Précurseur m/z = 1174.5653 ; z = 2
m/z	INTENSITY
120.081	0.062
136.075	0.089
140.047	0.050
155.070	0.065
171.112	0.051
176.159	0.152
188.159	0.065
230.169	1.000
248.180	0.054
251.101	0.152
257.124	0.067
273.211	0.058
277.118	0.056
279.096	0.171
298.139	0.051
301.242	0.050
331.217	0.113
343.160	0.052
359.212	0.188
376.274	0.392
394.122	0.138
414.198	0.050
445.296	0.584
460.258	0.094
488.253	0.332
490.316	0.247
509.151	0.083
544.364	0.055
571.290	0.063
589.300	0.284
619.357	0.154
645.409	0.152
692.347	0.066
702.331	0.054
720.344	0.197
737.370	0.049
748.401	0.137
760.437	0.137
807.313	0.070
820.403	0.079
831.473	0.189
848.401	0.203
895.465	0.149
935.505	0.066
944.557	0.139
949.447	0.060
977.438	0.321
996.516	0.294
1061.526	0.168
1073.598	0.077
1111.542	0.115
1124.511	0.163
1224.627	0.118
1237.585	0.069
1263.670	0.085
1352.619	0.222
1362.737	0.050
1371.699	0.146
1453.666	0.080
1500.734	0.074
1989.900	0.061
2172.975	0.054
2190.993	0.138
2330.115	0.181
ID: (+229.16)-EETMQEFLDTFEENK(+229.16), probability 0.90
PTMs: a TMT 6/10/11-plex tag on the N-terminus and a TMT 6/10/11-plex tag on K15 | Chemical formula: C97[13C]8H160N20[15N]2O36S | Precursor mass error: -5.7 ppm | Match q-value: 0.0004 | Residues the ladder does not order: none
Labelled peaks:
whole tag	230.169
y1	376.274
b2	488.253
b6	977.438
y6	996.516
b3	589.300
y2	490.316
b9	1352.619
b5	848.401
b4	720.344
b1	359.212
b7	1124.511
y3	619.357
y5	895.465
y9	1371.699
y4	748.401
y8	1224.627
y7	1111.542
a1	331.217
a2	460.258
b10	1453.666
a5	820.403
y10	1500.734
b8	1237.585
a4	692.347
b3-H2O	571.290
F immonium	120.081
a6	949.447
internal EF	277.118
b4-H2O	702.331

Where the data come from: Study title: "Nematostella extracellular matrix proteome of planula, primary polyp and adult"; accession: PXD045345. The biological source of the sample is Nematostella vectensis. Sample conditions: material: decellularized mesoglea (extracellular matrix). The proteins had been digested by trypsin. Instrument of acquisition: Q Exactive.